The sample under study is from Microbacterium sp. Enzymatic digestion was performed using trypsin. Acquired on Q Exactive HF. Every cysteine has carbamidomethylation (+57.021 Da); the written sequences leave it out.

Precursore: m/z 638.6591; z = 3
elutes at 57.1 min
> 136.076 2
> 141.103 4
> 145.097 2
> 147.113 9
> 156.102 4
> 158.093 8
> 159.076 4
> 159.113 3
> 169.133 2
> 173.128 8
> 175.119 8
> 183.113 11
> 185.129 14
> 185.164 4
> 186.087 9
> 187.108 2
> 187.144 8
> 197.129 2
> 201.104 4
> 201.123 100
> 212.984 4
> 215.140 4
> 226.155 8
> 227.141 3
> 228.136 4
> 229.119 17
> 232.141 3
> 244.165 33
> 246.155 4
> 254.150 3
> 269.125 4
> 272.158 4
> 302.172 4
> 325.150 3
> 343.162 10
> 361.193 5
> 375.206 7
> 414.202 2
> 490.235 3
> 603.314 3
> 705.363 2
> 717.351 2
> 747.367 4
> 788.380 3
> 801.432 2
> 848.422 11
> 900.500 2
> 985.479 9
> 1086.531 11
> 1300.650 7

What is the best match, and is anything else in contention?
DLNATVTLTHTGTVDMPK 0.99

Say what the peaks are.
147.113: y1; 244.165: y2; 375.206: y3; 490.235: y4; 747.367: y7; 848.422: y8; 985.479: y9; 1086.531: y10; 1300.650: y12; 229.119: b2; 343.162: b3; 414.202: b4; 226.155: y2-H2O; 227.141: y2-NH3; 325.150: b3-H2O; 201.123: a2; 158.093: int NA-CO; 159.076: int TG; 186.087: int NA; 187.144: int TL-CO; 197.129: int TL-H2O; 215.140: int TL; 228.136: int LN; 302.172: int TVT

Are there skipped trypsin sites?
None present.